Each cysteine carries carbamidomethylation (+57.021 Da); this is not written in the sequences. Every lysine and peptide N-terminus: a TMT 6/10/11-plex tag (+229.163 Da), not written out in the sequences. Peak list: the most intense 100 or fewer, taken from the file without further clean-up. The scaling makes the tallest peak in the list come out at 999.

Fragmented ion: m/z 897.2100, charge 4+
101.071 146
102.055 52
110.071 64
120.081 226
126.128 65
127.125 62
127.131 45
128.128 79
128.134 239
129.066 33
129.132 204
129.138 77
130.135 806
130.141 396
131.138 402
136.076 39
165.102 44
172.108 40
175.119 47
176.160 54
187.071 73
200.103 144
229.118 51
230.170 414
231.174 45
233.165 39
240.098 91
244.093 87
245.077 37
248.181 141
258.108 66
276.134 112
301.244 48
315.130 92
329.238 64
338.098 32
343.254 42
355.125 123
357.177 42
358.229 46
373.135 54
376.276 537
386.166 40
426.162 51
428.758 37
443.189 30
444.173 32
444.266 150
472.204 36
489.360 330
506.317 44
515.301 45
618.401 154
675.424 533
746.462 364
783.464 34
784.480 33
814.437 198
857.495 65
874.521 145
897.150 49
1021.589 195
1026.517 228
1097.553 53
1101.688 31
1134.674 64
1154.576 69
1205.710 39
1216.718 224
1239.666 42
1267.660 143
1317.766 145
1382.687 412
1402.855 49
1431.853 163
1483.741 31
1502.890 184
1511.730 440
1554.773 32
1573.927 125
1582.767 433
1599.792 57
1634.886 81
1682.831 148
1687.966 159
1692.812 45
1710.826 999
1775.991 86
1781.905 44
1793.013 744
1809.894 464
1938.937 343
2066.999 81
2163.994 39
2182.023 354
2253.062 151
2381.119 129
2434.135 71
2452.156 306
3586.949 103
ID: QANRDPDAGIDEAQVEQDAQALFQAGELK
Match probability: 0.99
Runners-up: none in contention
Modified residues: only the fixed ones
Formula: C147[13C]8H247N41[15N]2O54
Precursor mass error: -0.1 ppm
Taxon: Homo sapiens
Cleavage: one end was not made by the enzyme
Residues whose order the peaks leave open: A2-D5, P6-D7
Assignments: 376.276 y1, 489.360 y2, 618.401 y3, 675.424 y4, 746.462 y5, 874.521 y6, 1021.589 y7, 1134.674 y8, 1205.710 y9, 358.229 b1, 814.437 b5, 1026.517 b7, 1097.553 b8, 1154.576 b9, 1267.660 b10, 1382.687 b11, 1511.730 b12, 1582.767 b13, 1710.826 b14, 1809.894 b15, 1938.937 b16, 2066.999 b17, 2182.023 b18, 2253.062 b19, 2381.119 b20, 2452.156 b21, 857.495 y6-17, 428.758 y6-18(2+), 1692.812 b14-18, 2163.994 b18-18, 2434.135 b21-18, 1239.666 a10, 1483.741 a12, 1554.773 a13, 1682.831 a14, 1781.905 a15, 129.066 int AG, 172.108 int AQ-28, 187.071 int DA, 200.103 int AQ, 229.118 int ID, 240.098 int EQ-18, 244.093 int QD, 245.077 int DE, 258.108 int EQ, 276.134 int FQ, 315.130 int QDA, 355.125 int EQD-18, 357.177 int QVE, 373.135 int EQD, 386.166 int DAQA, 443.189 int QDAQ, 444.173 int DEAQ, 472.204 int VEQD, 101.071 Q immonium, 102.055 E immonium, 120.081 F immonium, 230.170 tag ion, 126.128 tag reporter, 127.125 tag reporter, 127.131 tag reporter, 128.128 tag reporter, 128.134 tag reporter, 129.132 tag reporter, 129.138 tag reporter, 130.135 tag reporter, 130.141 tag reporter, 131.138 tag reporter, 231.174 tag ion 13C

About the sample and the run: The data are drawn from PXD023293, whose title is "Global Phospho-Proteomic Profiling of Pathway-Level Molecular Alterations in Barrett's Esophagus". Organism: Homo sapiens. Sample details: material: esophageal biopsy; multiplexed: Barrett's esophagus, paired adjacent normal and non-Barrett's control biopsies. The enzyme used for digestion was trypsin. The instrument was Q Exactive HF-X. Processing: isotope clusters collapsed and converted to charge 1; other peaks left as measured.